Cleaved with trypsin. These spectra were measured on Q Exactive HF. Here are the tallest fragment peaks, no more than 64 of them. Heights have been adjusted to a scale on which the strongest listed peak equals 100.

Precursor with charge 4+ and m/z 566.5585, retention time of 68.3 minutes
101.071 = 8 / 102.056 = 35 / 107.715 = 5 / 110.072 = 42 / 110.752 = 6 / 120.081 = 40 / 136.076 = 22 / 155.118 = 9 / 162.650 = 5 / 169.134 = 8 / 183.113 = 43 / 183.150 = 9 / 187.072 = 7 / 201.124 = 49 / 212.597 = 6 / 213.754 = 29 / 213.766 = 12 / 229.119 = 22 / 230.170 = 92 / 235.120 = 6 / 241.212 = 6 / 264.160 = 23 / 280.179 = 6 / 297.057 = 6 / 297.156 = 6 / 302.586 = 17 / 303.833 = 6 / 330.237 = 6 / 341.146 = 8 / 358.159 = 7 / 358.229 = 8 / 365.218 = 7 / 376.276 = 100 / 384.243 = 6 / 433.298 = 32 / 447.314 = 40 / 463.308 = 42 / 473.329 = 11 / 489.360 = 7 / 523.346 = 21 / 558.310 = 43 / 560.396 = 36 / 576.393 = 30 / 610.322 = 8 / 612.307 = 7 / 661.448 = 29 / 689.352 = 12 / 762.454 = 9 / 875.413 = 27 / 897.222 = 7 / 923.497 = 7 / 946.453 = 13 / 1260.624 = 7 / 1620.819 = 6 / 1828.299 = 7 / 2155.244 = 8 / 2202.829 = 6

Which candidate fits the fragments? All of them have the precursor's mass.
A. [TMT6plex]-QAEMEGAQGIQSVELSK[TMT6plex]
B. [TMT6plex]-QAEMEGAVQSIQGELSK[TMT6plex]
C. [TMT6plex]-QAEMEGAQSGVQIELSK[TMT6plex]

Option B.

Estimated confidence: firm
Annotated peaks:
376.276	y1
463.308	y2
576.393	y3
762.454	y5
358.229	b1
558.310	b3
689.352	b4
875.413	b6
946.453	b7
1260.624	b10
330.237	a1
101.071	imm Q
102.056	imm E
230.170	tag ion